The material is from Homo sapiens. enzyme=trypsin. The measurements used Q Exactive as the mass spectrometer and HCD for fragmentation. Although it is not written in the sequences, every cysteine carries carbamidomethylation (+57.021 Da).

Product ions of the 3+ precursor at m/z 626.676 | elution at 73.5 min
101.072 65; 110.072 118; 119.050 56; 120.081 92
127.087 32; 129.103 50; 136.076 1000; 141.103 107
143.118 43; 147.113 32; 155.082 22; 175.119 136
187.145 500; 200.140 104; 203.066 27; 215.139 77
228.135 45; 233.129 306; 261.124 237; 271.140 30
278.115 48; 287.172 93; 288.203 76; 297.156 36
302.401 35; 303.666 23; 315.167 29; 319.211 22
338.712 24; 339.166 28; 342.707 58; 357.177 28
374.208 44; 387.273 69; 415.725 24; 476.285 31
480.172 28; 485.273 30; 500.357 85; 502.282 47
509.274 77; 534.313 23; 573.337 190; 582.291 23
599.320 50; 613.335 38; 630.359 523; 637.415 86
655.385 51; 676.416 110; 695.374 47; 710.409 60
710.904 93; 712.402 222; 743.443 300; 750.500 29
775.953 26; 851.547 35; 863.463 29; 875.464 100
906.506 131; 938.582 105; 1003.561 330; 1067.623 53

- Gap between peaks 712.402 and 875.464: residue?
  The gap equals 163.062 and corresponds to tyrosine (Y), which has a residue mass of 163.063.

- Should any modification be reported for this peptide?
  Yes, this peptide carries a diglycine remnant of ubiquitin on K2.

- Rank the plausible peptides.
  LK[GG]ENLYPYLGPSTLR
Certainty: 99%

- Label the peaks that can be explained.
  136.076 = immonium Y, 630.359 = y(6), 187.145 = TL-CO internal, 1003.561 = y(9), 233.129 = YP-CO internal, 743.443 = y(7), 261.124 = YP internal, 712.402 = b(5), 573.337 = y(5), 175.119 = y(1), 906.506 = y(8), 200.140 = NL-CO internal, 875.464 = b(6), 287.172 = y(5)++, 215.139 = TL internal, 288.203 = y(2), 599.320 = b(4), 502.282 = y(9)++, 695.374 = b(5)-NH3, 228.135 = NL internal, 374.208 = LYP internal, 613.335 = y(6)-NH3, 127.087 = GP-CO internal, 476.285 = y(4), 485.273 = b(3), 357.177 = ENL internal, 339.166 = ENL-H2O internal, 582.291 = b(4)-NH3, 155.082 = GP internal

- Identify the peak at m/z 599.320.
  The ion observed at m/z 599.320 is b(4). It represents the first 4 residues (LKEN), charge 1+.